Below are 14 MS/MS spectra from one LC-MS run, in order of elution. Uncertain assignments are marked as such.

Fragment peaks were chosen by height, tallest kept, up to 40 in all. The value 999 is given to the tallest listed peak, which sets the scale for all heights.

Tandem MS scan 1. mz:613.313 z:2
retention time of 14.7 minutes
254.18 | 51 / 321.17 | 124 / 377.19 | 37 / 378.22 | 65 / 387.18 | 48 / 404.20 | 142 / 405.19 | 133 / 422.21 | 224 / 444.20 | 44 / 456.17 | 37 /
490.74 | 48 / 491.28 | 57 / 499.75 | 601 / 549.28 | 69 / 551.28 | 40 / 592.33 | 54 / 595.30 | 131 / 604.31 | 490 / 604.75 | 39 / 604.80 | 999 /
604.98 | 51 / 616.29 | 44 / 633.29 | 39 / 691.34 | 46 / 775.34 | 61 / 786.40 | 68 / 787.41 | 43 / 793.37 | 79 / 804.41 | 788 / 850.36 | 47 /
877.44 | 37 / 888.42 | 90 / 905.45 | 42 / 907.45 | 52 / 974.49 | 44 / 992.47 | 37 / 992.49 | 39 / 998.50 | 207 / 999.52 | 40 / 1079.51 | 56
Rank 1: not identified
Measured neutral mass: 1224.611 Da

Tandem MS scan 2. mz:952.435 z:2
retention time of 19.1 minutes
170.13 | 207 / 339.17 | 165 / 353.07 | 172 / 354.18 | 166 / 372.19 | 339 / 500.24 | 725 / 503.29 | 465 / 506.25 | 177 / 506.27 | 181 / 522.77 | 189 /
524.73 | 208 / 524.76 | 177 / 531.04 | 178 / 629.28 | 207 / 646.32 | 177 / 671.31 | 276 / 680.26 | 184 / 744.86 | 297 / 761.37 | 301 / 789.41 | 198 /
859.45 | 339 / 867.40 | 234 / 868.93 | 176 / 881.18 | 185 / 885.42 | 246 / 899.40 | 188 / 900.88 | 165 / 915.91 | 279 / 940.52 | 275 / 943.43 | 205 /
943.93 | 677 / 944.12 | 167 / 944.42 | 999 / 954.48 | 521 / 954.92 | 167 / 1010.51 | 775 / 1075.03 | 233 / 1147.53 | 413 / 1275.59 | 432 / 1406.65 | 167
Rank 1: [Carbamidomethyl]-NSLQEQQEEEEEARK, 65%
Measured neutral mass: 1902.855 Da
Explained peaks:
354.18,b3-H2O
372.19,b3
500.24,b4
503.29,y4
629.28,b5
761.37,y6
867.40,b7-H2O
885.42,b7
943.43,prec-H2O++
943.93,prec-NH3++
944.42,prec-NH3++ isotope
1147.53,y9
1275.59,y10

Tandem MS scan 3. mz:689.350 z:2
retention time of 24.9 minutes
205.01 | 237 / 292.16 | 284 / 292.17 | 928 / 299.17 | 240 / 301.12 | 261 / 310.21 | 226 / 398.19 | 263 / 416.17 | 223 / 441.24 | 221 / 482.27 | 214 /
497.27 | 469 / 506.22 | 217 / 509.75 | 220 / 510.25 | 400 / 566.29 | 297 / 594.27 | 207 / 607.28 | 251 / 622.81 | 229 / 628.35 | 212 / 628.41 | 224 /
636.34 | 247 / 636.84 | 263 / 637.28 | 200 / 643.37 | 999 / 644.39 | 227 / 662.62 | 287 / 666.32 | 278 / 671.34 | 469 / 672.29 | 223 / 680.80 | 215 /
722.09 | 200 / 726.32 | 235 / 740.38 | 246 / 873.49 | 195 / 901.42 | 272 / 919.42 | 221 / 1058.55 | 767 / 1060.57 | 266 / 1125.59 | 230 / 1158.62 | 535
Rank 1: [Carbamidomethyl]-YVGETQPTGQIK, 40%
Measured neutral mass: 1376.685 Da
Explained peaks:
292.17,a2
416.17,int. GETQ
497.27,int. PTGQI
506.22,b4
607.28,b5
643.37,y6
1058.55,y10

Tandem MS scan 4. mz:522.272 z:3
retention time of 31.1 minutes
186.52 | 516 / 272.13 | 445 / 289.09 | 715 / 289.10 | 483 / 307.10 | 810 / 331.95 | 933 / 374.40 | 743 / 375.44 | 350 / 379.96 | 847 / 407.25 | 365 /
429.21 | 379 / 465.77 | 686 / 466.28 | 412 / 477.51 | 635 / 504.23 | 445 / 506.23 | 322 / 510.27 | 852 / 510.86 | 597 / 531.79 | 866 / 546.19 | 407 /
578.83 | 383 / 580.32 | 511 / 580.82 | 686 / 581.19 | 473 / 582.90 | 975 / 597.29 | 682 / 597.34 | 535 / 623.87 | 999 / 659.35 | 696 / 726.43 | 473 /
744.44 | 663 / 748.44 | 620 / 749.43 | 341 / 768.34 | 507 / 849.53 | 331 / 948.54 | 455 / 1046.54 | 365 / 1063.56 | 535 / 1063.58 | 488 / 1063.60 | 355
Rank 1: RHLQVNVTNPVQC[Carbamidomethyl], 85%
Modified residues: carbamidomethylation on C13
Monoisotopic mass: 1563.7940 Da
Cleavages seen: 4 of 12
Source protein: Unconventional myosin-Id (MYO1D, O94832)
Location: 958-970
Measured neutral mass: 1563.794 Da
Explained peaks:
289.09,y2-H2O
307.10,y2
407.25,b3
531.79,b9++
580.32,b10++
580.82,b10++ isotope

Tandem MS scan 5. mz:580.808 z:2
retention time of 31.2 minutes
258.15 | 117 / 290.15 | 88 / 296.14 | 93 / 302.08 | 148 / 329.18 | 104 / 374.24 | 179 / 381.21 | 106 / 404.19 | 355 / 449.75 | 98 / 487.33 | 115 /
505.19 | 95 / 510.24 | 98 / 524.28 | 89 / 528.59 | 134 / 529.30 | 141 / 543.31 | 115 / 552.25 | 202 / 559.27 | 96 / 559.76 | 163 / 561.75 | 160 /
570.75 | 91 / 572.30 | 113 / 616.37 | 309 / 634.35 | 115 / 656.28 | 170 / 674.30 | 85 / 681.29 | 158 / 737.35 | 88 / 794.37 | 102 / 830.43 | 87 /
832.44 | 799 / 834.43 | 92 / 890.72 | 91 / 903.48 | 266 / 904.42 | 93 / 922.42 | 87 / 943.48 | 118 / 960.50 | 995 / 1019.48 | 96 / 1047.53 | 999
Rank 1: LSGASEELLNK, 99%
Modified residues: none
Monoisotopic mass: 1159.6085 Da
Cleavages seen: 7 of 10
Source protein: Unconventional myosin-Ib (MYO1B, O43795)
Location: 212-222
Measured neutral mass: 1159.601 Da
Explained peaks:
258.15,b3
329.18,b4
374.24,y3
524.28,y10++
572.30,prec-NH3++
616.37,y5
656.28,b7-H2O
674.30,b7
832.44,y7
903.48,y8
943.48,y9-NH3
960.50,y9
1047.53,y10

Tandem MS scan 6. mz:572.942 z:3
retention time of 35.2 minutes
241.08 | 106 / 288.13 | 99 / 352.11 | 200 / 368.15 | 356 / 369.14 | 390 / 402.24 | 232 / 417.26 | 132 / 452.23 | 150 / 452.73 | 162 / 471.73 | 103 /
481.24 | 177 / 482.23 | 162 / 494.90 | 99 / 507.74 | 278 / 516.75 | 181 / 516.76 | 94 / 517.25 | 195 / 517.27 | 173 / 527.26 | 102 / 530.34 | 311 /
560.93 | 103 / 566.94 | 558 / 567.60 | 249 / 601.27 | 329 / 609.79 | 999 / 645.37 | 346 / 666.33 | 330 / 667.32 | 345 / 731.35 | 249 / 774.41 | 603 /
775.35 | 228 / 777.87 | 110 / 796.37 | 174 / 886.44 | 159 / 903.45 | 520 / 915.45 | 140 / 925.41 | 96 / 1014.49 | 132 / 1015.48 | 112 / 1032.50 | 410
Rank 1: QQEIWEEEDLNRK, 99%
Modified residues: none
Monoisotopic mass: 1715.8115 Da
Cleavages seen: 8 of 12
Source protein: Nestin (NES, P48681)
Location: 520-532
Measured neutral mass: 1715.804 Da
Explained peaks:
368.15,b3-H2O
369.14,b3-NH3
417.26,y3
452.23,y7++
452.73,y7++ isotope
481.24,b4-H2O
482.23,b4-NH3
507.74,y8-H2O++
516.75,y8++
517.25,y8++ isotope
530.34,y4
566.94,prec-H2O+++
601.27,y9-NH3++
609.79,y9++
645.37,y5
666.33,y10++
667.32,b5-H2O
774.41,y6
903.45,y7
925.41,b7-H2O
1014.49,y8-H2O
1015.48,y8-NH3
1032.50,y8

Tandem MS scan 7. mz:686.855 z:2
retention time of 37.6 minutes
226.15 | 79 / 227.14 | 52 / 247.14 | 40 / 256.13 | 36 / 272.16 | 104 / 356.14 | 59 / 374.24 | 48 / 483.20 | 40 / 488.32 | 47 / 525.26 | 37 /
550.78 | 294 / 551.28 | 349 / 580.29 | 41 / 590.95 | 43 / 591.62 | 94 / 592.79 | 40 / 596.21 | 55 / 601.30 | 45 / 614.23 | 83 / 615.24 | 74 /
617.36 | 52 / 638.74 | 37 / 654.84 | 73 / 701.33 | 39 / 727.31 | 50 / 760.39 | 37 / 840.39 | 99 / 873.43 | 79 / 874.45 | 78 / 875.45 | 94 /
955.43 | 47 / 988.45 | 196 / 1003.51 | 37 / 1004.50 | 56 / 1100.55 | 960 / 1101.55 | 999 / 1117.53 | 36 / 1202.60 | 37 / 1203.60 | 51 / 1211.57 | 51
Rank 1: VATLDETEELPR, 45%
Measured neutral mass: 1371.695 Da
Explained peaks:
272.16,b3
551.28,y9++
592.79,y10-H2O++
873.43,y7
988.45,b9
1101.55,b10
1202.60,y10
1203.60,y10 isotope

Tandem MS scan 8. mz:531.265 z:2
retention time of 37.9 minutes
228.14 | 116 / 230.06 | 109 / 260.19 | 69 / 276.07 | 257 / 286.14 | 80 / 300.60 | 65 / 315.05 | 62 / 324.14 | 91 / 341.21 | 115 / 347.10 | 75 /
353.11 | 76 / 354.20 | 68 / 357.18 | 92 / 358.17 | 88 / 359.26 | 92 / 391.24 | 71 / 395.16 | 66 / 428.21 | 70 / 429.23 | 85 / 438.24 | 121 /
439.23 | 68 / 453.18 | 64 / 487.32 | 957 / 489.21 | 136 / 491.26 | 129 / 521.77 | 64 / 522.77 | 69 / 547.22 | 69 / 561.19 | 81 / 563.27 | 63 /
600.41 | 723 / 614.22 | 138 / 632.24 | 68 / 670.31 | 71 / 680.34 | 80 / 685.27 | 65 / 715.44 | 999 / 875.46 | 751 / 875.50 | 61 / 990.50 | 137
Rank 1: ADC[Carbamidomethyl]DLGAVLK, 99%
Modified residues: carbamidomethylation on C3
Monoisotopic mass: 1060.5223 Da
Cleavages seen: 7 of 9
Source protein: Pyruvate dehydrogenase protein X component, mitochondrial (PDHX, O00330)
Location: 305-314
Measured neutral mass: 1060.515 Da
Explained peaks:
276.07,int. DC[Carbamidomethyl]
347.10,b3
357.18,int. DLGA
359.26,y3
429.23,y8-H2O++
438.24,y8++
487.32,y5
600.41,y6
614.22,b6-H2O
632.24,b6
685.27,b7-H2O
715.44,y7
875.46,y8
990.50,y9

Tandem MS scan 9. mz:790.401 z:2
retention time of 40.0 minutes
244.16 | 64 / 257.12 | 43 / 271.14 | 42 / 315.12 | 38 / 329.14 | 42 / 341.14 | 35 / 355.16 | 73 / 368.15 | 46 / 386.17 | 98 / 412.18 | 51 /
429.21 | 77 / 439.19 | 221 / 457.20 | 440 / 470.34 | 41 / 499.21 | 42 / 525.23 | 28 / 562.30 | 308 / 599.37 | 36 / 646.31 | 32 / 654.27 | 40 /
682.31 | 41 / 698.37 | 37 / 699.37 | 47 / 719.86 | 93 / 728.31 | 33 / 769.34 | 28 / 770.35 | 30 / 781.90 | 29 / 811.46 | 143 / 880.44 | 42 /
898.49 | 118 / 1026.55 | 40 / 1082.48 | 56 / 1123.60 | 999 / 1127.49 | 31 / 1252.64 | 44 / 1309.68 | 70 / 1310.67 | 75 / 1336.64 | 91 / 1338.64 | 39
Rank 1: AAGAGEPQSPDELLPK, 99%
Modified residues: none
Monoisotopic mass: 1578.7890 Da
Cleavages seen: 9 of 15
Source protein: Mitochondrial import receptor subunit TOM22 homolog (TOMM22, Q9NS69)
Location: 7-22
Measured neutral mass: 1578.787 Da
Explained peaks:
244.16,y2
257.12,int. AGAG
271.14,b4
355.16,int. EPQ
412.18,int. GEPQ
429.21,a6
439.19,b6-H2O
457.20,b6
470.34,y4
562.30,y10++
599.37,y5
654.27,int. PQSPDE
682.31,b8
769.34,b9
781.90,prec-NH3++
811.46,y7
898.49,y8
1026.55,y9
1123.60,y10
1252.64,y11
1309.68,y12
1310.67,y12 isotope
1336.64,b14

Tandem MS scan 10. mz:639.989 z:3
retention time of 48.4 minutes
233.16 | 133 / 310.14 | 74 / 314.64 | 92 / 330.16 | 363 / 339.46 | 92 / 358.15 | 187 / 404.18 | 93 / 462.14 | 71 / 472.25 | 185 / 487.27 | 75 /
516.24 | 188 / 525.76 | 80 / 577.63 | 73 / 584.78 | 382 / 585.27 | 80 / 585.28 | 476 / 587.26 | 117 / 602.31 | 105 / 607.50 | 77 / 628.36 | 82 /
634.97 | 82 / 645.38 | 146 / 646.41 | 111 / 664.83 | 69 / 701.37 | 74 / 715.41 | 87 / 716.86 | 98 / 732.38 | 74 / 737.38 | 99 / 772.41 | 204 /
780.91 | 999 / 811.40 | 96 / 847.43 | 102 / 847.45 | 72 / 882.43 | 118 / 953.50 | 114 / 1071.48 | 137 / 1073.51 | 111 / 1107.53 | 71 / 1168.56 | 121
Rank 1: [Carbamidomethyl]-NWPSRPYLFLDSTHK, 35%
Measured neutral mass: 1916.945 Da
Explained peaks:
330.16,a2
358.15,b2
472.25,y4
602.31,y10-NH3++
732.38,y12++
772.41,y13-NH3++
780.91,y13++
847.43,y7

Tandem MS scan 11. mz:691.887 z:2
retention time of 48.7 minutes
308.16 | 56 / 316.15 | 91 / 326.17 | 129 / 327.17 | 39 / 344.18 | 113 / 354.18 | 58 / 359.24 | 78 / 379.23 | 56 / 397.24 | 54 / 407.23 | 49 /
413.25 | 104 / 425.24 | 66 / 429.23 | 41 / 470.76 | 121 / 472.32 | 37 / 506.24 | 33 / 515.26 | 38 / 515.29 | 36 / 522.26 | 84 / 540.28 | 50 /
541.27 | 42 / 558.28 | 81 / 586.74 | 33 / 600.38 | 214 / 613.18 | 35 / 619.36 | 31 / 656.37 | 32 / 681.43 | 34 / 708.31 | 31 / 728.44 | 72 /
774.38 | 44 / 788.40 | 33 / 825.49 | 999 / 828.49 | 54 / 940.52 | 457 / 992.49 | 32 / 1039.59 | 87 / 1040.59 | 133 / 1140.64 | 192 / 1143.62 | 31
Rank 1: ELTVDPQGALAIR, 99%
Modified residues: none
Monoisotopic mass: 1381.7565 Da
Cleavages seen: 8 of 12
Source protein: Importin-9 (IPO9, Q96P70)
Location: 62-74
Measured neutral mass: 1381.759 Da
Explained peaks:
326.17,b3-H2O
344.18,b3
354.18,int. PQGA
359.24,y3
413.25,y8++
425.24,b4-H2O
429.23,int. LTVD
470.76,y9++
472.32,y4
540.28,b5-H2O
558.28,b5
600.38,y6
728.44,y7
825.49,y8
940.52,y9
1039.59,y10
1140.64,y11

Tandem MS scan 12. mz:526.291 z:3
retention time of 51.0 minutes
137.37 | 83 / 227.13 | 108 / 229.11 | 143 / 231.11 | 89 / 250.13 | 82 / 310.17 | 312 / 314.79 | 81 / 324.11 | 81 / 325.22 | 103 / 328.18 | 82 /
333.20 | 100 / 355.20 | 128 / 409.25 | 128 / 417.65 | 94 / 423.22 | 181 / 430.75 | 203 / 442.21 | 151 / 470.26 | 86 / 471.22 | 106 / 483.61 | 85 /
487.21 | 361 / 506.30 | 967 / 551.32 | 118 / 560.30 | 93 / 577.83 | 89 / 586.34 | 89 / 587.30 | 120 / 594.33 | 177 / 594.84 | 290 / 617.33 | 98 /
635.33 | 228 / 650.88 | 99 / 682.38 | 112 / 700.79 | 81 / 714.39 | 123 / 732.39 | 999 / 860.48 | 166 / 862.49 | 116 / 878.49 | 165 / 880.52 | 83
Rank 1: EFLDLVKPEPVYK, 99%
Modified residues: none
Monoisotopic mass: 1575.8548 Da
Cleavages seen: 8 of 12
Source protein: Very-long-chain (3R)-3-hydroxyacyl-CoA dehydratase 3 (HACD3, Q9P035)
Location: 60-72
Measured neutral mass: 1575.851 Da
Explained peaks:
310.17,y2
325.22,int. VKP
328.18,int. DLV
355.20,int. KPE
409.25,y3
430.75,y7++
487.21,b4-H2O
506.30,y4
594.33,y10++
617.33,y5-H2O
635.33,y5
650.88,y11++
714.39,y6-H2O
732.39,y6
860.48,y7

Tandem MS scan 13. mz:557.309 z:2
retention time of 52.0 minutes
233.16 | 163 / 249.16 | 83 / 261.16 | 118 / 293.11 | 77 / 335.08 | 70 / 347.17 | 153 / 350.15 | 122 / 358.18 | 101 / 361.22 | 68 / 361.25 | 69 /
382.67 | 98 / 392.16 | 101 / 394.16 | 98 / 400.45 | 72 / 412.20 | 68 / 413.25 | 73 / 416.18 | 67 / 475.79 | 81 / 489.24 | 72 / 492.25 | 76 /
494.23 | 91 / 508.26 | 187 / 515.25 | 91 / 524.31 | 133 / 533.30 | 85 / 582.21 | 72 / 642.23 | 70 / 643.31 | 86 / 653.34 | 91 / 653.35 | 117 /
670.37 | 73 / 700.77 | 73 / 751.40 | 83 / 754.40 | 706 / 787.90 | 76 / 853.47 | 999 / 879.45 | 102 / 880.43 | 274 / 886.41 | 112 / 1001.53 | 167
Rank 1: LFVTEYLTK, 99%
Modified residues: none
Monoisotopic mass: 1112.6118 Da
Cleavages seen: 5 of 8
Source protein: Exportin-T (XPOT, O43592)
Location: 112-120
Measured neutral mass: 1112.603 Da
Explained peaks:
233.16,a2
261.16,b2
293.11,int. EY
361.25,y3
524.31,y4
653.35,y5
754.40,y6
853.47,y7

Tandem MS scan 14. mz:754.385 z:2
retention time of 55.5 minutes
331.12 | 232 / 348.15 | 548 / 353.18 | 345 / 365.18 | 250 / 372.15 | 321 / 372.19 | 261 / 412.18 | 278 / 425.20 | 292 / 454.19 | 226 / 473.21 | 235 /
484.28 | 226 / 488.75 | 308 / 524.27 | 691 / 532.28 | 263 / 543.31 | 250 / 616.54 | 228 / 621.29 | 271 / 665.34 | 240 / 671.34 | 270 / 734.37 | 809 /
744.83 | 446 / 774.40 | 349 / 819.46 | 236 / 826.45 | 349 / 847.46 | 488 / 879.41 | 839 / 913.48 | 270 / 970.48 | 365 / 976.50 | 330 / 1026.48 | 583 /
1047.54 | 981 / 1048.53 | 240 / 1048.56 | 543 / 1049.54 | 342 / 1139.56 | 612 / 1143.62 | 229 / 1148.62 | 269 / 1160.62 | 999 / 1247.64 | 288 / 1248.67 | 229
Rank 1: KFESEILEAISQN, 99%
Modified residues: none
Monoisotopic mass: 1506.7566 Da
Cleavages seen: 7 of 12
Source protein: ATP-dependent RNA helicase A (DHX9, Q08211)
Location: 392-404
Measured neutral mass: 1506.755 Da
Explained peaks:
331.12,y3-NH3
348.15,y3
488.75,b8++
524.27,b9++
532.28,y5
621.29,b5
734.37,b6
774.40,y7
819.46,a7
847.46,b7
976.50,b8
1047.54,b9
1160.62,b10
1247.64,b11

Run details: Species: Homo sapiens. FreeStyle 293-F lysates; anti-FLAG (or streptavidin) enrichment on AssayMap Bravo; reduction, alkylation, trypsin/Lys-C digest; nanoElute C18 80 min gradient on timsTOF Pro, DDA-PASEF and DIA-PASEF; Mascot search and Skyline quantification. Recorded for this sample: strain: FreeStyle 293-F; material: cells; treatment: glucagon (1-29); dose: 1 µM; time: 10 min. The sample was digested using trypsin.